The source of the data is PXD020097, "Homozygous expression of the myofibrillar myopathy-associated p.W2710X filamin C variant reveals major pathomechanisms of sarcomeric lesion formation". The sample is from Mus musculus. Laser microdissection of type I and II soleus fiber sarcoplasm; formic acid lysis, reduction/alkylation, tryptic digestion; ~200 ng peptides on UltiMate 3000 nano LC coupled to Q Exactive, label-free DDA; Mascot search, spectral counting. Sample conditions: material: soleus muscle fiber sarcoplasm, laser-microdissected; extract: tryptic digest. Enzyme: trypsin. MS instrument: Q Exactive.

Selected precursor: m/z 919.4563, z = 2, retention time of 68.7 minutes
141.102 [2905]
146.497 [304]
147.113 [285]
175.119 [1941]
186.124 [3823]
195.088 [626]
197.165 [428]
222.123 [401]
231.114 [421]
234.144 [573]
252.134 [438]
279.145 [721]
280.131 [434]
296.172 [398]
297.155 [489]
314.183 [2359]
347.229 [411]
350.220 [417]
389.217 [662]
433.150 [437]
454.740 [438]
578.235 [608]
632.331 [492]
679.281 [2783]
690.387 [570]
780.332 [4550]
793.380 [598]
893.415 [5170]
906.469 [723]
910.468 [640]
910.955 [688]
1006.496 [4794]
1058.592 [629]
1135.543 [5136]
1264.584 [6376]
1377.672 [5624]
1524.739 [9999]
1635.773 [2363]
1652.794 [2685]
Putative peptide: (+57.02)-KQFLEELLTTQC(+57.02)DR
Match probability: 90%
Precursor mass error: -3.2 ppm | Matched intensity: 84% | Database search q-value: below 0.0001 | Neutral mass: 1836.898 Da | Residues the ladder does not order: Q11-D13
Fragment matches:
y1	175.12
b1	186.12
b2-H2O	296.17
b2-NH3	297.16
b2	314.18
int QFL	389.22
y3-NH3	433.15
y4	578.24
y5	679.28
y6	780.33
y7	893.42
precursor-NH3^2	910.96
y8	1006.50
b8	1058.59
y9	1135.54
y10	1264.58
y11	1377.67
y12	1524.74
y13-NH3	1635.77
y13	1652.79